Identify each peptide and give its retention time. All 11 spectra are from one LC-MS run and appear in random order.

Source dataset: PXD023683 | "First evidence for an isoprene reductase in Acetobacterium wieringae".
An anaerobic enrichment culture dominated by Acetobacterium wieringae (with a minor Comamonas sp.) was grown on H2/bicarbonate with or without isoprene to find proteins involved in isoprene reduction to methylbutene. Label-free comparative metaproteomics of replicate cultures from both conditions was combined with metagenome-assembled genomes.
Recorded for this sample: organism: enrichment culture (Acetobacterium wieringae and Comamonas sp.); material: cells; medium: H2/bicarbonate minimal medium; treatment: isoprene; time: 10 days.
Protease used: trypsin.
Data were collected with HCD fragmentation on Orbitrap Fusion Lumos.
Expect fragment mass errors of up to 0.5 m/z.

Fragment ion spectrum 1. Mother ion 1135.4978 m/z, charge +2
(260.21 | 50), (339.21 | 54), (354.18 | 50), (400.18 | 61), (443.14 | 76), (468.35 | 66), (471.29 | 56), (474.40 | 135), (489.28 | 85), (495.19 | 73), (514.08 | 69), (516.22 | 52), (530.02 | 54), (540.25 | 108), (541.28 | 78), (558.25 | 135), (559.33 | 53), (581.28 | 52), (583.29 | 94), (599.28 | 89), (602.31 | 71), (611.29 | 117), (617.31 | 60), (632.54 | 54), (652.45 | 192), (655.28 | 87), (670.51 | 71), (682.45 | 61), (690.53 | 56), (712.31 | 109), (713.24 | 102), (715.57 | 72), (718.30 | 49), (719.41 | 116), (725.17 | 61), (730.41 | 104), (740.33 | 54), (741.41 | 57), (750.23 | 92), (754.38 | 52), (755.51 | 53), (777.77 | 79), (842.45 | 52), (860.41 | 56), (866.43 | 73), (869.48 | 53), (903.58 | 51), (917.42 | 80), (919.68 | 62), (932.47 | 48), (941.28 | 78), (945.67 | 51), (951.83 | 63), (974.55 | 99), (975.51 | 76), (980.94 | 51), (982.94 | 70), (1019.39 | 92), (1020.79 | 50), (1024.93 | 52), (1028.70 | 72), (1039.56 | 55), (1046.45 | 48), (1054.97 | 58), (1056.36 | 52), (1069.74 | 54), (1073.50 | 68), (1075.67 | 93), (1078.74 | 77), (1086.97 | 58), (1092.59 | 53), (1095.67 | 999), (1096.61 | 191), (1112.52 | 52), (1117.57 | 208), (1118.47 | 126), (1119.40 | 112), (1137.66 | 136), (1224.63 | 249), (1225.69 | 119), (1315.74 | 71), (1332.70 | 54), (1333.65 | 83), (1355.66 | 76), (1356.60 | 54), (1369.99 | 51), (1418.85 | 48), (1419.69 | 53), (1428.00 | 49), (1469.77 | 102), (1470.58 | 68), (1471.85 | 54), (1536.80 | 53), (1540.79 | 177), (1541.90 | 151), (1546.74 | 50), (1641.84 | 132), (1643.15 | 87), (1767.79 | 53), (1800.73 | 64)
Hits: {"[Gln->pyro-Glu]-QFDPSATANMSYDEQQDVLK": "99%"}
Matched peaks: y2 (260.21); b4 (471.29); y4 (474.40); b5-H2O (540.25); b5 (558.25); b5 M+1 (559.33); y5 (602.31); b6-H2O (611.29); b7-H2O (712.31); b7 or y6 (730.41); y7-NH3 (842.45); y8 (974.55); y8 M+1 (975.51); b10 (1046.45); y9 (1137.66); y10 (1224.63); y10 M+1 (1225.69); y11 (1355.66); y11 M+1 (1356.60); y12 (1469.77); y12 M+1 (1470.58); y13 (1540.79); y13 M+1 (1541.90); y14 (1641.84)
RT (min): 37.0

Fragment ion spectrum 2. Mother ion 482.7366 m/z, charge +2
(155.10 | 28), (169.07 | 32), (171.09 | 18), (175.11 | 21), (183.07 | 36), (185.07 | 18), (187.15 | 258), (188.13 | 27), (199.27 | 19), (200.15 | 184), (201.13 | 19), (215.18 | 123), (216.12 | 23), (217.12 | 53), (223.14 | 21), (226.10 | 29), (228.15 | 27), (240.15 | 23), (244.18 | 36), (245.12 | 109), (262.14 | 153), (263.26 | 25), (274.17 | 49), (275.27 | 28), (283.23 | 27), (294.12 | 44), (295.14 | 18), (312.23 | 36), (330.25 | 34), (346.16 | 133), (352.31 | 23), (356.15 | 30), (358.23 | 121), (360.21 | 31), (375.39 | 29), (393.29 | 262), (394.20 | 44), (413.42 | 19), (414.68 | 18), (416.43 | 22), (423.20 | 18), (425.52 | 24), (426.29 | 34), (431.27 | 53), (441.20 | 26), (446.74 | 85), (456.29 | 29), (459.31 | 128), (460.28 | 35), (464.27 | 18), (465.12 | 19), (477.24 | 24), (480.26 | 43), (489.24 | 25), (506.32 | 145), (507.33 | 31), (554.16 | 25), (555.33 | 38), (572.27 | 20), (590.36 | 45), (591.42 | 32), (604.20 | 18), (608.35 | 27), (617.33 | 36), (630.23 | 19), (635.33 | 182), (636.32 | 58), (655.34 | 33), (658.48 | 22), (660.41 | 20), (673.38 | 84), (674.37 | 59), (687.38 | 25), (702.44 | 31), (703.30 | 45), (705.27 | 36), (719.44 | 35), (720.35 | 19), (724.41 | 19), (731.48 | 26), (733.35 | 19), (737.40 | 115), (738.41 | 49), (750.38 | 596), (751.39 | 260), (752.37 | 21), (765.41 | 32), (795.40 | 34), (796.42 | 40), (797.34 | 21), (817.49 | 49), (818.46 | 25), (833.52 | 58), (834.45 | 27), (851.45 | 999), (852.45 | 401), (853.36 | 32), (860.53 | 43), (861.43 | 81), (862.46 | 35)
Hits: {"ITDEIMDK": "99%"}
Matched peaks: a2 (187.15); b2 (215.18); y2-H2O (244.18); y2-NH3 (245.12); y2 (262.14); b3-H2O (312.23); b3 (330.25); y3 (393.29); y3 M+1 (394.20); b4-H2O (441.20); b4 (459.31); b4 M+1 (460.28); y4-NH3 (489.24); y4 (506.32); y4 M+1 (507.33); y5-H2O (617.33); y5 (635.33); y5 M+1 (636.32); b6 (703.30); y6 (750.38); y6 M+1 (751.39); y7 (851.45); y7 M+1 (852.45)
RT (min): 27.1

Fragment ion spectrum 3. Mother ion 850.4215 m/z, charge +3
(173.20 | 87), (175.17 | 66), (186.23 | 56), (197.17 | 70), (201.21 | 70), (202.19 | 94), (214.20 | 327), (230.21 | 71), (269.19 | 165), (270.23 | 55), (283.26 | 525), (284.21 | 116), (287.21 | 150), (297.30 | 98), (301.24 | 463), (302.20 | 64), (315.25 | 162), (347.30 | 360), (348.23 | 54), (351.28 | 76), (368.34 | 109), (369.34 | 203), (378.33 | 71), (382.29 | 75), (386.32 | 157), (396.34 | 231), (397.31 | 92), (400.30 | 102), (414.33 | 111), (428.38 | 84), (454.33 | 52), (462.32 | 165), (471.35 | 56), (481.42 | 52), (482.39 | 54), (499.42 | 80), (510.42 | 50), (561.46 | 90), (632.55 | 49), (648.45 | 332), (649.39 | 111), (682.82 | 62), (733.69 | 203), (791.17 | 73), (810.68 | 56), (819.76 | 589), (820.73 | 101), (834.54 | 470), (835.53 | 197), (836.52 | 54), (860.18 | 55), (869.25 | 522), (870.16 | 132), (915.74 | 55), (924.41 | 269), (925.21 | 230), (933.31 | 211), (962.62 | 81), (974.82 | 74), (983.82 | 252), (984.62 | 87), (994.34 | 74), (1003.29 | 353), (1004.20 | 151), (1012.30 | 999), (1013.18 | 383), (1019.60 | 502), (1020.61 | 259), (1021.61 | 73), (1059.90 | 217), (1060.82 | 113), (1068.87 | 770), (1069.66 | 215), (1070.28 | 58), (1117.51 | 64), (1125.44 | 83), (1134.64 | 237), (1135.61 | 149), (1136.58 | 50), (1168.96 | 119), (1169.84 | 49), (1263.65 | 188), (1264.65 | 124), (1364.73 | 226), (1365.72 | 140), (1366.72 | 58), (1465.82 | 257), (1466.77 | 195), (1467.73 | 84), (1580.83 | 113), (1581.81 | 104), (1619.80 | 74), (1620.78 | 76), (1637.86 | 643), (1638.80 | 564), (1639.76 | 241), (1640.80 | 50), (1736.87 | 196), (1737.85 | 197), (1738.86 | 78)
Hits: {"VNSILGTQVGDTTEDGKWSVDATR": "99%"}
Matched peaks: y1 (175.17); a2 (186.23); b2-NH3 (197.17); b2 (214.20); b3-H2O (283.26); b3 (301.24); y3 (347.30); a4 (386.32); b4-H2O (396.34); b4 (414.33); y4 (462.32); a5 (499.42); y5 (561.46); y11(2+) (632.55); y6 (648.45); y6 M+1 (649.39); y12(2+) (682.82); y13(2+) (733.69); y14(2+) (791.17); y15(2+) (819.76); y7 (834.54); y7 M+1 (835.53); y16-H2O(2+) (860.18); y16(2+) (869.25); y17(2+) (933.31); y8 (962.62); y18(2+) (983.82); y19-H2O(2+) (1003.29); y19(2+) (1012.30); y9 (1019.60); y9 M+1 (1020.61); y20(2+) (1068.87); y21(2+) (1125.44); y10 (1134.64); y10 M+1 (1135.61); y22(2+) (1168.96); y11 (1263.65); y11 M+1 (1264.65); y12 (1364.73); y12 M+1 (1365.72); y13 (1465.82); y13 M+1 (1466.77); y14 (1580.83); y14 M+1 (1581.81); y15-H2O (1619.80); y15 (1637.86); y15 M+1 (1638.80); y16 (1736.87); y16 M+1 (1737.85)
RT (min): 33.3

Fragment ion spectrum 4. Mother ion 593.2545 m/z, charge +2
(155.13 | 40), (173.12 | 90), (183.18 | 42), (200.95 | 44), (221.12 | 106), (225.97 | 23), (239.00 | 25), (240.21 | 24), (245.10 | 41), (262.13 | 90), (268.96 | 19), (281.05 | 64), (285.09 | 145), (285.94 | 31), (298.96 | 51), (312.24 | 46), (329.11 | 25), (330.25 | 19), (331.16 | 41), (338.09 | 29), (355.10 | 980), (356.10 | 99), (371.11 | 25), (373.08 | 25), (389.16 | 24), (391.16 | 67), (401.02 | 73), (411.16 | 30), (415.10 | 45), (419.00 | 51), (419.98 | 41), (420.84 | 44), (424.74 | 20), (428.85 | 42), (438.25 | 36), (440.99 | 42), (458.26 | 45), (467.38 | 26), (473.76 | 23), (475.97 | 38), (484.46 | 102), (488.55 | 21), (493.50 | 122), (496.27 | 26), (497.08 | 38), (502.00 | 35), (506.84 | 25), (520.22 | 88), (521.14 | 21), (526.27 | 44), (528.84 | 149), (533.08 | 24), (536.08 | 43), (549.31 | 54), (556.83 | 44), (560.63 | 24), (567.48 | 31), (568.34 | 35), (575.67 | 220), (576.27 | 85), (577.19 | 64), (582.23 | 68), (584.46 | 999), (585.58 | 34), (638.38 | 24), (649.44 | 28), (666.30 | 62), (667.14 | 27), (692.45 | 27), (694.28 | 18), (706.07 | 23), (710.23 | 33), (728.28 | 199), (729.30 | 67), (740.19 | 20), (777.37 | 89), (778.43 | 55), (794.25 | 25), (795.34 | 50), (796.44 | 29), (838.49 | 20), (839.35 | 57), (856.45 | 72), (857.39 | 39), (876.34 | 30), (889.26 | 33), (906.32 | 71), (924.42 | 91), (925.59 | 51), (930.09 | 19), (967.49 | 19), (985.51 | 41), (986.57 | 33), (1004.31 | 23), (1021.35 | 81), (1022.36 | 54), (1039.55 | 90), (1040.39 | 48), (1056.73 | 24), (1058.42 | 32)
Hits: {"EAEQHAEEDK": "99%"}
Matched peaks: a2 (173.12); y2-NH3 (245.10); y2 (262.13); y3 (391.16); b4 (458.26); y8(2+) (493.50); y4 (520.22); y4 M+1 (521.14); y9(2+) (528.84); precursor-H2O(2+) (584.46); b6 (666.30); b6 M+1 (667.14); y6 (728.28); y6 M+1 (729.30); b7-H2O (777.37); b7-H2O M+1 (778.43); b7 (795.34); b7 M+1 (796.44); y7-NH3 (839.35); y7 (856.45); y7 M+1 (857.39); b8-H2O (906.32); b8 (924.42); b8 M+1 (925.59); y8-H2O (967.49); y8 (985.51); y8 M+1 (986.57); b9-H2O (1021.35); b9 (1039.55); b9 M+1 (1040.39)
RT (min): 17.6

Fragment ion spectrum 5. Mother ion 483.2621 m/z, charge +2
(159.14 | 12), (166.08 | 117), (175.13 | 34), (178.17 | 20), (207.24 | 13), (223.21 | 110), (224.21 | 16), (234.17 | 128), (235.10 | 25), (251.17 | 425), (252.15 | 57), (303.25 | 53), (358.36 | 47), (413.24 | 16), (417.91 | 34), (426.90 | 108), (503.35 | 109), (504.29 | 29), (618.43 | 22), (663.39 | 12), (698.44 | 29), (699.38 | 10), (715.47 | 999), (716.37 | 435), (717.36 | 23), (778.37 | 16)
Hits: {"LHPDAEKR": "99%"}
Matched peaks: y1 (175.13); a2 (223.21); b2-NH3 (234.17); b2 (251.17); y2 (303.25); y6(2+) (358.36); y7-H2O(2+) (417.91); y7(2+) (426.90); y4 (503.35); y4 M+1 (504.29); y5 (618.43); b6 (663.39); y6-NH3 (698.44); y6-NH3 M+1 (699.38); y6 (715.47); y6 M+1 (716.37)
RT (min): 18.9

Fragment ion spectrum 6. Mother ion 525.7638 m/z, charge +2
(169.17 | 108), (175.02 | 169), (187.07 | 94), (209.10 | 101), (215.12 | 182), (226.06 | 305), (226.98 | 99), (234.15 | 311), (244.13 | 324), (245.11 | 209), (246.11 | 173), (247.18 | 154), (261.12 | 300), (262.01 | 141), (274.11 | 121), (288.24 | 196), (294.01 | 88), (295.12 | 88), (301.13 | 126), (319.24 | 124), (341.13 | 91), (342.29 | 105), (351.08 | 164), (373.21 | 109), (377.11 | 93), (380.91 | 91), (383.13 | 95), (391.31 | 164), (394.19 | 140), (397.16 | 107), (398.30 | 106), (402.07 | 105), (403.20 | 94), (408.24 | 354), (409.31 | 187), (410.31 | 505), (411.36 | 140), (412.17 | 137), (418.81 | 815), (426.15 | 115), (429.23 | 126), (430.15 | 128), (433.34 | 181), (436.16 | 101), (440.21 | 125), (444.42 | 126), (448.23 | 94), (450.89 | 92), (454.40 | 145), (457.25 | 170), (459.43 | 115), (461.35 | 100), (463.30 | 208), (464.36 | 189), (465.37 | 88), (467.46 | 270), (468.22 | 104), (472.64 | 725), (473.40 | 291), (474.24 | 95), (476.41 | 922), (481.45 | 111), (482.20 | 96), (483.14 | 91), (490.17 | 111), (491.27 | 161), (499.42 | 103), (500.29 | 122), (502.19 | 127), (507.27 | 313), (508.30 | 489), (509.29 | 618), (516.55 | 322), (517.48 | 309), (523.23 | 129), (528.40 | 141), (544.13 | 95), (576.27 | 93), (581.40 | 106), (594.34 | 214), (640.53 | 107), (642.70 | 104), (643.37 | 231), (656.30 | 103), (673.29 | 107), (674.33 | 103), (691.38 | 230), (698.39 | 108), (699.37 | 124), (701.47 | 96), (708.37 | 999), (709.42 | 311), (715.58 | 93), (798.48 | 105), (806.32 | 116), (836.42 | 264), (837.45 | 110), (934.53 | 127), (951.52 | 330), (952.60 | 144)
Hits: {"VDKNADFNK": "99%"}
Matched peaks: a2 (187.07); b2 (215.12); y2-NH3 (244.13); y2 (261.12); y3 (408.24); y7(2+) (418.81); b4-NH3 (440.21); b4 (457.25); y8(2+) (476.41); precursor-H2O(2+) (516.55); y4 (523.23); b5 (528.40); y5-H2O (576.27); y5 (594.34); b6 (643.37); y6-NH3 (691.38); y6 (708.37); y6 M+1 (709.42); y7 (836.42); y7 M+1 (837.45); y8 (951.52); y8 M+1 (952.60)
RT (min): 21.1

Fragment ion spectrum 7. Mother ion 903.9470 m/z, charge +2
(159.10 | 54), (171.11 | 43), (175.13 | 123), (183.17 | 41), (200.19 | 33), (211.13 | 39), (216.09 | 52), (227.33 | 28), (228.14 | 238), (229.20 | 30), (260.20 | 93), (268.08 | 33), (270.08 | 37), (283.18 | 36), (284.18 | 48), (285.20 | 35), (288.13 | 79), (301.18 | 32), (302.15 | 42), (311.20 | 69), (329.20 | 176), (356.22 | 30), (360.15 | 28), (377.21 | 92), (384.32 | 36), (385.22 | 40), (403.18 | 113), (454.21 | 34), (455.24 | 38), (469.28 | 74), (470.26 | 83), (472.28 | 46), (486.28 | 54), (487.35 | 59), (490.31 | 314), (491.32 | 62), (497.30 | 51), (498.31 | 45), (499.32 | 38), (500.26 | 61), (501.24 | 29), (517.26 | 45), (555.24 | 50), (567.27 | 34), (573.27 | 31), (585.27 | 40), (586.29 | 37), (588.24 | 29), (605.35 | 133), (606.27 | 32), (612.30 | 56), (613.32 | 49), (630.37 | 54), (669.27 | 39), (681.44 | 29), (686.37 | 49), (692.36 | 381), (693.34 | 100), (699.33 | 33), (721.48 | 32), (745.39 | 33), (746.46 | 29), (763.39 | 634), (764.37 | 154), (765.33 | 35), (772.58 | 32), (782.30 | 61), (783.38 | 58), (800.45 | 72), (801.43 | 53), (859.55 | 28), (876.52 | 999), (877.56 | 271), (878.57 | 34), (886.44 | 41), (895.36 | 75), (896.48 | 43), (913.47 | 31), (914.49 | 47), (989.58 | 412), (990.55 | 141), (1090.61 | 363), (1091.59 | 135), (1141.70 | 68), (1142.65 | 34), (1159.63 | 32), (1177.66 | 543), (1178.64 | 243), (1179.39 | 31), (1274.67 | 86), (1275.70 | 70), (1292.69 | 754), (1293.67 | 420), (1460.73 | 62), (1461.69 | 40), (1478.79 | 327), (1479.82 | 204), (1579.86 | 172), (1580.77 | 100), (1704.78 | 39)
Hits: {"LNTWDSTILASDISDR": "99%"}
Matched peaks: imm W (159.10); y1 (175.13); a2 (200.19); b2-NH3 (211.13); b2 (228.14); a3 (301.18); b3-H2O (311.20); b3 (329.20); y3-NH3 (360.15); y3 (377.21); y4-H2O (472.28); a4 (487.35); y4 (490.31); y4 M+1 (491.32); b4-H2O (497.30); y5-NH3 (588.24); y5 (605.35); y5 M+1 (606.27); b5-H2O (612.30); b5 (630.37); y6 (692.36); y6 M+1 (693.34); b6-H2O (699.33); y7-H2O (745.39); y7 (763.39); y7 M+1 (764.37); b7-H2O (800.45); y8-NH3 (859.55); y8 (876.52); y8 M+1 (877.56); b8-H2O (913.47); b8-NH3 (914.49); y9 (989.58); y9 M+1 (990.55); y10 (1090.61); y10 M+1 (1091.59); y11-H2O (1159.63); y11 (1177.66); y11 M+1 (1178.64); y12-H2O (1274.67); y12 (1292.69); y12 M+1 (1293.67); y13-H2O (1460.73); y13 (1478.79); y13 M+1 (1479.82); y14 (1579.86); y14 M+1 (1580.77)
RT (min): 37.3

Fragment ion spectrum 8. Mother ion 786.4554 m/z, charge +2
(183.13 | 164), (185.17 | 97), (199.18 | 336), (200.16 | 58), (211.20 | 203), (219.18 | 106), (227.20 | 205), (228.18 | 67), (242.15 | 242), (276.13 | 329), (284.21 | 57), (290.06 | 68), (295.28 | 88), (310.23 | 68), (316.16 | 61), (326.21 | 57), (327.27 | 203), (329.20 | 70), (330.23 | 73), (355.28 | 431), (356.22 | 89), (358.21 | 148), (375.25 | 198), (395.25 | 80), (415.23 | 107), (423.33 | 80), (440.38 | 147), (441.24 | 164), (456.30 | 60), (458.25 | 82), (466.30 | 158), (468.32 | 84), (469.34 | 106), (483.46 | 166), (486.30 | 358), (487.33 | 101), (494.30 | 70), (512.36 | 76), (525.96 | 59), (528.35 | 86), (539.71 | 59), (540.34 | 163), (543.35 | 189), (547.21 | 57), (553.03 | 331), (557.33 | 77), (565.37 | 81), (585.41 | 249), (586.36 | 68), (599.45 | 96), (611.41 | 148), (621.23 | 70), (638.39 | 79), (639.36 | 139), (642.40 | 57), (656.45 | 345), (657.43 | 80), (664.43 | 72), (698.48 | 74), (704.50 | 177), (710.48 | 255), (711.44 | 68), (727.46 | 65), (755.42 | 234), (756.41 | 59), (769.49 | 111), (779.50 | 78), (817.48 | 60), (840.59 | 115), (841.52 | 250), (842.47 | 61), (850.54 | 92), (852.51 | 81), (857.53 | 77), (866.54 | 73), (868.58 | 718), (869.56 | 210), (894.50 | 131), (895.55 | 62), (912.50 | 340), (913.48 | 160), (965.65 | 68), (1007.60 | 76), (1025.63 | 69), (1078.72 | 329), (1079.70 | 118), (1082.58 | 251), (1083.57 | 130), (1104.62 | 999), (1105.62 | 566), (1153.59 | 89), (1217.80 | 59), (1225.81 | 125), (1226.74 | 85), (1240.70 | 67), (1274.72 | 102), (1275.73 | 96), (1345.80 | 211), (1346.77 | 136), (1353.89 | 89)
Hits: {"LIAGLPLDDVVAFTK": "99%"}
Matched peaks: a2 (199.18); b2 (227.20); a4 (327.27); b4 (355.28); b4 M+1 (356.22); y3 (395.25); a5 (440.38); y4 (466.30); b5 (468.32); y10(2+) (553.03); y5 or b6 (565.37); y6 (664.43); y7 (779.50); y8 (894.50); y8 M+1 (895.55); y10 (1104.62); y10 M+1 (1105.62); y11 (1217.80); y12 (1274.72); y12 M+1 (1275.73); y13 (1345.80); y13 M+1 (1346.77)
RT (min): 42.7

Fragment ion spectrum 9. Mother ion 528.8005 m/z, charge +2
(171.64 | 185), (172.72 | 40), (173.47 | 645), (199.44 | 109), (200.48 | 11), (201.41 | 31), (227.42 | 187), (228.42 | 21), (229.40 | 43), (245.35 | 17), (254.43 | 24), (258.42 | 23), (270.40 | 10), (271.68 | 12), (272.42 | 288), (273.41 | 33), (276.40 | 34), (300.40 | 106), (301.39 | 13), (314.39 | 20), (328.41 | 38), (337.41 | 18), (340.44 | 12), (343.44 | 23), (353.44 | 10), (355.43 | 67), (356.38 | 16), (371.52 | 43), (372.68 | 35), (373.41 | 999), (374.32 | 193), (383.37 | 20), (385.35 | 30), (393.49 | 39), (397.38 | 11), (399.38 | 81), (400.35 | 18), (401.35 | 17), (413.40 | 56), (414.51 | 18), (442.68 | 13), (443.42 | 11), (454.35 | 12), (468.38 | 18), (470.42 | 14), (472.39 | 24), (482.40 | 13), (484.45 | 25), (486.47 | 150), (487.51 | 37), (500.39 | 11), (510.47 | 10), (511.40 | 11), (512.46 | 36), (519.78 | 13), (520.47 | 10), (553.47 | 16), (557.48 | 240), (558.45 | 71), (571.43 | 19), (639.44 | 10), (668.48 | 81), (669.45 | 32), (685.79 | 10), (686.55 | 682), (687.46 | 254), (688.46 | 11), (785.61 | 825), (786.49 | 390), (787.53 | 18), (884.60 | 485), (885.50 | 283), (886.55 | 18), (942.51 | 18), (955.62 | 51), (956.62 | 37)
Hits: {"TAVVEALPEK": "99%"}
Matched peaks: b2 (173.47); b3-H2O (254.43); y2-H2O (258.42); b3 (272.42); y2 (276.40); a4 (343.44); y3-H2O (355.43); b4 (371.52); y3 (373.41); y3 M+1 (374.32); y7(2+) (393.49); a5 (472.39); y4 (486.47); y4 M+1 (487.51); y5 (557.48); y5 M+1 (558.45); y6-H2O (668.48); y6 (686.55); y6 M+1 (687.46); y7 (785.61); y7 M+1 (786.49); y8 (884.60); y8 M+1 (885.50); y9 (955.62); y9 M+1 (956.62)
RT (min): 28.6

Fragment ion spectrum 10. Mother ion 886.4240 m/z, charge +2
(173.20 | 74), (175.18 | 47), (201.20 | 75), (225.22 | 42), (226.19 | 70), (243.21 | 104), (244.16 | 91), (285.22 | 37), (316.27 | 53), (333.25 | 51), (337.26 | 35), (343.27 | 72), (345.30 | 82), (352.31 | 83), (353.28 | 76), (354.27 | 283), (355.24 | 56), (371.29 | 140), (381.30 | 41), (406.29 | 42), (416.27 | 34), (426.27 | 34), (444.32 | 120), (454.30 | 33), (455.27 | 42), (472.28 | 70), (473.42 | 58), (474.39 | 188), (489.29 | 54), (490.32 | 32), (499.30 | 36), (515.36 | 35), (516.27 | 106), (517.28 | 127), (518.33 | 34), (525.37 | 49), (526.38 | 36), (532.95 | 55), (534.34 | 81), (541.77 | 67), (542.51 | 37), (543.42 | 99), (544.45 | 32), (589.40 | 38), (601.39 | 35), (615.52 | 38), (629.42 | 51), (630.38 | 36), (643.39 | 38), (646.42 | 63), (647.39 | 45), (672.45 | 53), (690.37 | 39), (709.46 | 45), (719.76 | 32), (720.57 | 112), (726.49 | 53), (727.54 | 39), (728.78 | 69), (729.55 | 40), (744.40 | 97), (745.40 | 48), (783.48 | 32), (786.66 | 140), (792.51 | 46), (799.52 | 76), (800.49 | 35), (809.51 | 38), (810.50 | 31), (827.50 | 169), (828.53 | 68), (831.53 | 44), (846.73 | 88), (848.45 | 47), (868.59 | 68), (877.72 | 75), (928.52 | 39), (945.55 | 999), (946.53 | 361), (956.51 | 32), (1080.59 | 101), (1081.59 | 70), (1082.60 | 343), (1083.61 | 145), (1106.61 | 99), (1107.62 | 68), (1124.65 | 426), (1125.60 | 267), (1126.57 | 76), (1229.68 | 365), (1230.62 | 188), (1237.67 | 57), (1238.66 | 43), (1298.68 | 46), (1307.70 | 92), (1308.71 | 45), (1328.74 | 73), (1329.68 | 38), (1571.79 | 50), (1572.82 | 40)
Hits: {"TVDQVFHPQMDEGLR": "99%"}
Matched peaks: a2 (173.20); y1 (175.18); b2 (201.20); b3 (316.27); y3 (345.30); a4 (416.27); b4-H2O (426.27); b4 (444.32); y4 (474.39); a5 (515.36); b5-H2O (525.37); b5 (543.42); b5 M+1 (544.45); y5 (589.40); y10(2+) (615.52); b6-H2O (672.45); b6 (690.37); y6 (720.57); y13(2+) (786.66); b7-H2O (809.51); b7 (827.50); b7 M+1 (828.53); y7-NH3 (831.53); y7 (848.45); y8-NH3 (928.52); y8 (945.55); y8 M+1 (946.53); y9 (1082.60); y9 M+1 (1083.61); y10 (1229.68); y10 M+1 (1230.62); b11 (1298.68); y11 (1328.74); y11 M+1 (1329.68); y13 (1571.79); y13 M+1 (1572.82)
RT (min): 31.6

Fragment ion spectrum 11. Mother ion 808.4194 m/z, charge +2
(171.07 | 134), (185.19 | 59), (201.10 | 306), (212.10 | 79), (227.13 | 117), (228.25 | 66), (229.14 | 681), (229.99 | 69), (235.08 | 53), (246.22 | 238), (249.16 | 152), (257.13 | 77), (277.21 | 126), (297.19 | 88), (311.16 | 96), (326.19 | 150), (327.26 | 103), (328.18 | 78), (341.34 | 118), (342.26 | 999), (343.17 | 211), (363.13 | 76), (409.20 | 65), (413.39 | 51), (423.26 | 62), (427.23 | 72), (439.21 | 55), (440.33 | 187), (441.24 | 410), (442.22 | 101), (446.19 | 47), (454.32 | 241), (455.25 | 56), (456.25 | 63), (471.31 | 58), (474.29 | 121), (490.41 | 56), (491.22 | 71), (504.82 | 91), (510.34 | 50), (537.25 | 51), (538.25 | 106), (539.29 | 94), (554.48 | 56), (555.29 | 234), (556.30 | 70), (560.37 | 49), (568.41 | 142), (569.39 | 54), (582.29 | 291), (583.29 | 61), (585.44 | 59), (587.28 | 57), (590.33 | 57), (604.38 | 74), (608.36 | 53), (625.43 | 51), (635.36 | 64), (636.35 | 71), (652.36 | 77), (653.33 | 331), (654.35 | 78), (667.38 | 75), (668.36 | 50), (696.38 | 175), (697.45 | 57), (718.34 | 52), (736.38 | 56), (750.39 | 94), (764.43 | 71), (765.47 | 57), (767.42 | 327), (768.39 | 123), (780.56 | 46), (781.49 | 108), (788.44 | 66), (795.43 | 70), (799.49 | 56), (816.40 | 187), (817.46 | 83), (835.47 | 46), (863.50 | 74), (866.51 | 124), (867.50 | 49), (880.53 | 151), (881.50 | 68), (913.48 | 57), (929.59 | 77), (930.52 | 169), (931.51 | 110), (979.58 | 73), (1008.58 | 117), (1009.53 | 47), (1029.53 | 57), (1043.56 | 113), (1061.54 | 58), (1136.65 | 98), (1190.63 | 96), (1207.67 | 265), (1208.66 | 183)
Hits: {"DLLVNPEVQQAYLGG": "99%"}
Matched peaks: a2 (201.10); b2 (229.14); y3 (246.22); b3 (342.26); y4 (409.20); a4 (413.39); b4-H2O (423.26); b4 (441.24); b4 M+1 (442.22); b5-H2O (537.25); b5-NH3 (538.25); b5 (555.29); b5 M+1 (556.30); y6-H2O (590.33); y6 (608.36); b6-NH3 (635.36); b6 (652.36); y7-H2O (718.34); y7 (736.38); b7-NH3 (764.43); b7 (781.49); precursor-H2O(2+) (799.49); y8 (835.47); b8-NH3 (863.50); b8 (880.53); b8 M+1 (881.50); b9 (1008.58); b9 M+1 (1009.53); y10-H2O (1043.56); y10 (1061.54); b10 (1136.65); b11-NH3 (1190.63); b11 (1207.67); b11 M+1 (1208.66)
RT (min): 39.3